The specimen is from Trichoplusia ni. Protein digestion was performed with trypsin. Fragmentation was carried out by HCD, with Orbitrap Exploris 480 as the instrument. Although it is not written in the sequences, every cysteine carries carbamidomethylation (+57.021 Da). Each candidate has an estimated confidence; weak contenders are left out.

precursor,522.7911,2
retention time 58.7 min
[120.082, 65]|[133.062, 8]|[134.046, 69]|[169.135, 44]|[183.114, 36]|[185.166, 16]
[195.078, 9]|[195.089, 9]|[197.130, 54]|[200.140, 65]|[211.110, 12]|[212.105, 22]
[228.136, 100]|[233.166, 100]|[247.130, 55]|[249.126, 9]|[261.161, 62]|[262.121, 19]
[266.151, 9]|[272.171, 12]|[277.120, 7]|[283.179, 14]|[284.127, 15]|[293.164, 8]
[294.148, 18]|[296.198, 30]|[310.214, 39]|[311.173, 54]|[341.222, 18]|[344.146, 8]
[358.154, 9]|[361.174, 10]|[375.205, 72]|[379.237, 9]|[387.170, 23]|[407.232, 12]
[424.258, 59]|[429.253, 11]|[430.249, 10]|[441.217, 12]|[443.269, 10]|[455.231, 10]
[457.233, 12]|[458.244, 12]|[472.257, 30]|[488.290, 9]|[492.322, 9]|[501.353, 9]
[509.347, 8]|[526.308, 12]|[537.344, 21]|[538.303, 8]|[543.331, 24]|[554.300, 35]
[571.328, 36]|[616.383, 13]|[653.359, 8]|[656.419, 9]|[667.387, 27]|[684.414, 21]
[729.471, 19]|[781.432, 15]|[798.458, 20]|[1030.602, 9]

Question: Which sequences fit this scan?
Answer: LFNPVLNLD
Assignment confidence: almost certain, 99%

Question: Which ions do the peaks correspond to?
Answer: {"134.046": "y1", "247.130": "y2", "361.174": "y3", "261.161": "b2", "375.205": "b3", "472.257": "b4", "571.328": "b5", "684.414": "b6", "798.458": "b7", "344.146": "y3-NH3", "457.233": "y4-NH3", "653.359": "y6-NH3", "455.231": "b4-NH3", "554.300": "b5-NH3", "667.387": "b6-NH3", "781.432": "b7-NH3", "233.166": "a2", "543.331": "a5", "656.419": "a6", "169.135": "int(PV-CO)", "197.130": "int(PV)", "200.140": "int(LN-CO)", "212.105": "int(NP)", "228.136": "int(LN)", "262.121": "int(FN)", "310.214": "int(PVL)", "311.173": "int(NPV)", "341.222": "int(LNL)", "424.258": "int(NPVL)", "458.244": "int(FNPV)", "537.344": "int(PVLNL)", "120.082": "imm. F"}